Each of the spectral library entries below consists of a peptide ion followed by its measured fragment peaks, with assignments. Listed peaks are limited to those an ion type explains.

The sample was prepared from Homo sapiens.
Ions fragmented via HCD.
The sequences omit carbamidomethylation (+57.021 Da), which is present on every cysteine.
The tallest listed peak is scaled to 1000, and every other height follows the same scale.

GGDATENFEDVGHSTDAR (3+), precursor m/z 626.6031
246.156,1000 = y2
230.078,674 = b3
743.344,564 = y7
674.304,362 = y12(2+)
789.349,347 = y14(2+)
549.264,283 = y5
738.824,273 = y13(2+)
617.283,224 = y11(2+)
273.120,197 = a4
543.745,197 = y10(2+)
957.445,191 = y9
1086.490,182 = y10
842.416,162 = y8
686.327,149 = y6
301.113,146 = b4
730.315,140 = y13-NH3(2+)
115.051,140 = b2
729.820,139 = y13-H2O(2+)
175.119,124 = y1
421.710,114 = y8(2+)
244.093,89 = internal EN
479.225,83 = y9(2+)
402.162,80 = b5
231.098,79 = internal TE
620.601,74 = precursor-H2O(3+)
343.666,74 = y6(2+)
158.093,73 = y1-NH3
384.154,72 = b5-H2O
203.103,71 = internal TE-CO
345.143,71 = internal TEN
Reliability: 99%

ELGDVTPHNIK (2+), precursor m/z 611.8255
215.139,1000 = a2
608.351,881 = y5
980.516,526 = y9
397.172,403 = b4-H2O
709.399,372 = y6
225.123,303 = b2-H2O
86.097,284 = imm. L/I
511.299,210 = y4
808.466,188 = y7
147.113,178 = y1
374.240,176 = y3
243.134,157 = b2
462.247,127 = y8(2+)
597.287,103 = b6-H2O
490.762,102 = y9(2+)
129.102,99 = y1-H2O
602.820,99 = precursor-H2O(2+)
349.161,95 = internal PHN
923.494,89 = y8
102.055,86 = a1
235.119,83 = internal PH
201.124,80 = internal VT
130.086,75 = y1-NH3
373.171,71 = internal GDVT
252.109,66 = internal HN
415.182,62 = b4
691.390,58 = y6-H2O
110.072,54 = imm. H
Reliability: 99%